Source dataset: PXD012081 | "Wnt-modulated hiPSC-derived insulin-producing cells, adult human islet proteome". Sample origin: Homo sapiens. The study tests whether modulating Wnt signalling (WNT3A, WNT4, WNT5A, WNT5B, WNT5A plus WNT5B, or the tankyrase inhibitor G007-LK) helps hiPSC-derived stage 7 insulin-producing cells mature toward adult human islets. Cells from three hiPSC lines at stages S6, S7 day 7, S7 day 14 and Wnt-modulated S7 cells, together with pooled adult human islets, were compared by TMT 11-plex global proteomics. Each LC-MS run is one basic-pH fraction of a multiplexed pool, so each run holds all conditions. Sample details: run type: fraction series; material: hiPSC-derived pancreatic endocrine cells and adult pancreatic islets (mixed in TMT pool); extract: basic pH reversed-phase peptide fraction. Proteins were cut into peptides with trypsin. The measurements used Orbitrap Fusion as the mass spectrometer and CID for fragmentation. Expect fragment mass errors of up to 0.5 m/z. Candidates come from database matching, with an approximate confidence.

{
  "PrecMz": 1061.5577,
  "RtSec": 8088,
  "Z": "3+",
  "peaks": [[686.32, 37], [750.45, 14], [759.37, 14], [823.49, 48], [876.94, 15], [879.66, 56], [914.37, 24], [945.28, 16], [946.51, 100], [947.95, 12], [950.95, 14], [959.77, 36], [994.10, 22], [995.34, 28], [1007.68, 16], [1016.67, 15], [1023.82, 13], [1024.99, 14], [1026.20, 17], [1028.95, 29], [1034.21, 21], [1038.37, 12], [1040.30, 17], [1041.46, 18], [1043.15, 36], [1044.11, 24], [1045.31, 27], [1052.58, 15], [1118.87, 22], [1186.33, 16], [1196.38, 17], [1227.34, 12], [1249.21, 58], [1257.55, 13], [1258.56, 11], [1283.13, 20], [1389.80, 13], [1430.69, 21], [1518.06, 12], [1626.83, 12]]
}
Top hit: (+229.16)-VTQQPGPSGDSFPVSLESGHPVSWTK(+229.16)
Reliability: fairly high, 90%
PTMs: a TMT 6/10/11-plex tag on the N-terminus and a TMT 6/10/11-plex tag on K26; Molecular formula: C137[13C]8H222N34[15N]2O44; Calculated mass: 3181.6450 Da; Explained intensity: 45%; Bond coverage: 8 of 25; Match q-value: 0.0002; Protein match: Methionine--tRNA ligase, mitochondrial (MARS2, Q96GW9); Taxon: Homo sapiens; Measured neutral mass: 3181.651 Da; Residues whose order the peaks leave open: V1-Q4, P5-D10, P13-V14, S15-L16, E17-H20, P21-V22, S23-K26
Identified fragments:
750.45 y(4)
946.51 y(6)
876.94 y(14)^2+
950.95 y(15)^2+
994.10 y(16)^2+
1249.21 y(22)^2+
686.32 b(4)
1196.38 b(10)
1430.69 b(12)
1626.83 b(14)
914.37 b(16)^2+
1118.87 b(20)^2+
823.49 b(6)-NH3
1041.46 b(19)-H2O^2+